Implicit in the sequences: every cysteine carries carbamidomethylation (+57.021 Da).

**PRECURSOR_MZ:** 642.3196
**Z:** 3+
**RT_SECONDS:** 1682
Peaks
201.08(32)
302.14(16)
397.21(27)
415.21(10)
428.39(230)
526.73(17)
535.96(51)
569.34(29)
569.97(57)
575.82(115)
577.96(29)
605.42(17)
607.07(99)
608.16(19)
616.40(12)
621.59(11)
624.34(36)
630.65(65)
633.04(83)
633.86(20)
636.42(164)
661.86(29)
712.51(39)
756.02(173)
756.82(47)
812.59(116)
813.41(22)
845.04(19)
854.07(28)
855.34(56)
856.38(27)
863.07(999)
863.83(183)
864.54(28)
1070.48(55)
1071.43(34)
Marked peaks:
855.34	y7
428.39	y7^2
661.86	y11^2
712.51	y12^2 +T
756.02	y13^2 +S
812.59	y14^2 +L
863.07	y15^2 +T
201.08	b2 +SI
302.14	b3 +T
415.21	b4 +L
1070.48	b10
633.04	b12^2 +PP
854.07	y15-H2O^2
397.21	b4-H2O
636.42	p-H2O^3
856.38	y7 isotope
1071.43	b10 isotope
Candidates:
* SITLSTLHGCPPDEIER (confidence 99%)
Mass error: +0.5 ppm
Matched intensity: 71%
Bond coverage: 7 of 16
Residues the ladder does not order: S1-I2, L7-C10, D13-R17

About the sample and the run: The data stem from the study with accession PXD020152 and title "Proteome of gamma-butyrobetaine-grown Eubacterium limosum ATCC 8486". Sample source (organism): Eubacterium limosum. Sample details: strain: ATCC 8486; genome: CP019962.1; material: cells; treatment: gamma-butyrobetaine as growth substrate; dose: 50 mM; medium: defined anaerobic low salt medium. Digestion was done with trypsin. MS instrument: Orbitrap Fusion. Fragment masses are of low resolution, good to about 0.5 m/z.